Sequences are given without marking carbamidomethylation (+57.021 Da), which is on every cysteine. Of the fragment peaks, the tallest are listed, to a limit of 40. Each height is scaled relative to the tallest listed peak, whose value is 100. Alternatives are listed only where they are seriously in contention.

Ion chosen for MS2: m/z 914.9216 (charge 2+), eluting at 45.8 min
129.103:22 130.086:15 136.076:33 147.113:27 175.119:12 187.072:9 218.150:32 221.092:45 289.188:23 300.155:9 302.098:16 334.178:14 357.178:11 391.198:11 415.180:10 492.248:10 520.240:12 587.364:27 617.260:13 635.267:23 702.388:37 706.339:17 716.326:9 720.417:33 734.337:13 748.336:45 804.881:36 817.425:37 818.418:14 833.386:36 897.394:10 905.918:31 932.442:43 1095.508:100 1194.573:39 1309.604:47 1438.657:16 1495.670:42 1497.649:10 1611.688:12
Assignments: 147.113 (y1), 218.150 (y2), 289.188 (y3), 587.364 (y6), 702.388 (y7), 817.425 (y8), 932.442 (y9), 1095.508 (y10), 1194.573 (y11), 1309.604 (y12), 1438.657 (y13), 1495.670 (y14), 748.336 (y14++), 804.881 (y15++), 833.386 (y16++), 221.092 (b2), 334.178 (b3), 391.198 (b4), 520.240 (b5), 635.267 (b6), 734.337 (b7), 897.394 (b8), 1611.688 (b15), 129.103 (y1-H2O), 130.086 (y1-NH3), 617.260 (b6-H2O), 716.326 (b7-H2O), 492.248 (a5), 706.339 (a7), 905.918 (p-H2O++), 187.072 (int(GE)), 300.155 (int(LGE)), 302.098 (int(GED)), 357.178 (int(GLGE)), 415.180 (int(LGED)), 136.076 (immonium Y)
Candidates, best first:
- YGLGEDVYDDDRAAAAK | 0.99
Mods: none; Formula: C78H117N21O30; Precursor error: +0.6 ppm; Share of listed intensity explained: 93%; Bonds covered: 14 of 16; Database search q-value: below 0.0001; Species: Ectocarpus siliculosus; Measured neutral mass: 1827.829 Da; Order not shown by the fragments: R12-A14

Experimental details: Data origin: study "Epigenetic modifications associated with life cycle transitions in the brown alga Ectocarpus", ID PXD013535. In terms of species, the sample is from Ectocarpus siliculosus. Sample conditions: strain: Ec32; material: histones from isolated nuclei; extract: acid-extracted histones, SDS-PAGE gel band, protease digest. The sample was digested using trypsin. The measurements used Q Exactive HF-X as the mass spectrometer and HCD for fragmentation.